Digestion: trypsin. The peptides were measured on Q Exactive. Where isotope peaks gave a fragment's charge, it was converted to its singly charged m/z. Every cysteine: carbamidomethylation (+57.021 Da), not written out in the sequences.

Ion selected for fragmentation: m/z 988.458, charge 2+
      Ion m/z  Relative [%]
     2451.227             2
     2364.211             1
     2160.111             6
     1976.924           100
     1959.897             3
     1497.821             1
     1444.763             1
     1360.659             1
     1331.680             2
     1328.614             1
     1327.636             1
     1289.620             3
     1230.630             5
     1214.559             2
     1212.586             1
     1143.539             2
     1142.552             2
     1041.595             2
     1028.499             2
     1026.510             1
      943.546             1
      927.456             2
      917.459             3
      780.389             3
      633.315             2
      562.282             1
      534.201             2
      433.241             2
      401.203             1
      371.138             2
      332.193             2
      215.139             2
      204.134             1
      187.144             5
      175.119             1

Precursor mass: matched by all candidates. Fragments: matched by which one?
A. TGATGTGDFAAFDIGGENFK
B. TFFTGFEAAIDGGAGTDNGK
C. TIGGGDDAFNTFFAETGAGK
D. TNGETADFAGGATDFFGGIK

C, that is, TIGGGDDAFNTFFAETGAGK. How many b and y ions does each candidate match? 0 for A, 1 for B, 12 for C and 0 for D.

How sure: 0.99
Ions assigned: 204.134 is y2, 332.193 is y4, 433.241 is y5, 562.282 is y6, 633.315 is y7, 780.389 is y8, 927.456 is y9, 1028.499 is y10, 1142.552 is y11, 1289.620 is y12, 1360.659 is y13, 215.139 is b2, 187.144 is a2